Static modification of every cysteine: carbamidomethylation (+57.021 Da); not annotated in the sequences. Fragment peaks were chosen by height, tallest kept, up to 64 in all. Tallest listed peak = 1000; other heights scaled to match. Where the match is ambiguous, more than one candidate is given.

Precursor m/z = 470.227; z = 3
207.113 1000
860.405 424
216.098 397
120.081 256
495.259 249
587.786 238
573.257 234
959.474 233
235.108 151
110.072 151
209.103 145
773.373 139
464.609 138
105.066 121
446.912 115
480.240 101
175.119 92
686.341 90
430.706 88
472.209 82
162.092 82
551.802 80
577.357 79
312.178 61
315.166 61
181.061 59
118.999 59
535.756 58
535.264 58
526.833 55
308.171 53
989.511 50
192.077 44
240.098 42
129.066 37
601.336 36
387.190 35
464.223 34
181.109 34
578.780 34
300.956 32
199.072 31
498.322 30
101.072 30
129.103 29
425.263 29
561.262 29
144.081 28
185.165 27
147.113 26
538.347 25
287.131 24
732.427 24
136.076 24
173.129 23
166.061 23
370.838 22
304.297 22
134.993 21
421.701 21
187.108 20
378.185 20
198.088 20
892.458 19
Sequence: SFSQVSSLTCHR [99%]
Molecular formula: C58H93N19O20S
Theoretical neutral mass: 1407.6565 Da
Bond coverage: 9 of 11
Fragment matches:
ion	m/z
imm Q	101.07
imm H	110.07
imm F	120.08
y1	175.12
int(VS)	187.11
int(SQ-H2O)	198.09
a2	207.11
int(SQ)	216.10
b2	235.11
y4 2+	287.13
y2	312.18
int(SQV)	315.17
y6-H2O 2+	378.19
y6 2+	387.19
y7-H2O 2+	421.70
y7 2+	430.71
p-H2O 3+	464.22
y3	472.21
y8 2+	480.24
y9-H2O 2+	535.26
y9-NH3 2+	535.76
y4	573.26
y10-H2O 2+	578.78
y10 2+	587.79
y5	686.34
y6	773.37
y7	860.41
y8	959.47

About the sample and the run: Sample organism: Homo sapiens. For digestion, trypsin was used. These are HCD spectra.